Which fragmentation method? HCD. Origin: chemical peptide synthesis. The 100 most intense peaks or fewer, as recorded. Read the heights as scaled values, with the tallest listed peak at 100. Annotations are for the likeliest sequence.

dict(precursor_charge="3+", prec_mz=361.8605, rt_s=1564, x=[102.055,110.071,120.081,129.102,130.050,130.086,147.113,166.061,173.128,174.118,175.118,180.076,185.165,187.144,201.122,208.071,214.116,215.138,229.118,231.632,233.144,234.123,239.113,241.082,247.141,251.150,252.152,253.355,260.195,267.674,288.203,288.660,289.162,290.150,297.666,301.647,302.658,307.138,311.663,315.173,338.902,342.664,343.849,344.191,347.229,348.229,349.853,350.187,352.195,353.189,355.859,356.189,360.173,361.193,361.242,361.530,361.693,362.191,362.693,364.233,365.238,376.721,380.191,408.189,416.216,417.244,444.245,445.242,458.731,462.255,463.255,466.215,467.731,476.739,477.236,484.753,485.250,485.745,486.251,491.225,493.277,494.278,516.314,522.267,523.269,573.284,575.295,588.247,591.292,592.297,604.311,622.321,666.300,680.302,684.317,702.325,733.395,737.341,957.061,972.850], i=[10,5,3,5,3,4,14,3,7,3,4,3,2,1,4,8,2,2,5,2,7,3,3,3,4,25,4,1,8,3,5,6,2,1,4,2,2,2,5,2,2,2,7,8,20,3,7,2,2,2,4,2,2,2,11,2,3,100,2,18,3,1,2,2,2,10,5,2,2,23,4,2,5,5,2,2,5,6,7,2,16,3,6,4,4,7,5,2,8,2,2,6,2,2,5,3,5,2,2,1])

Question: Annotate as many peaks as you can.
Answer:
102.06	immonium E
110.07	immonium H
129.10	y1-H2O
130.09	y1-NH3
147.11	y1
173.13	internal SL-CO
174.12	y3^2+
201.12	internal SL
231.63	y4^2+
247.14	b4^2+
251.15	b2
252.15	b2 isotope
260.20	y2
302.66	b5-H2O^2+
311.66	b5^2+
347.23	y3
348.23	y3 isotope
355.86	prec-H2O^3+
360.17	b6-H2O^2+
364.23	b3
365.24	b3 isotope
380.19	internal HIE
444.25	y4-H2O
462.26	y4
463.26	y4 isotope
476.74	y8-H2O^2+
477.24	y8-H2O^2+ isotope
485.75	y8^2+
493.28	b4
494.28	b4 isotope
573.28	y5-H2O
591.29	y5
592.30	y5 isotope
604.31	b5-H2O
622.32	b5
702.33	y6-H2O
737.34	b6

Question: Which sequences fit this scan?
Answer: IHIEEDSLK
Confidence: 0.99
Could also be: none found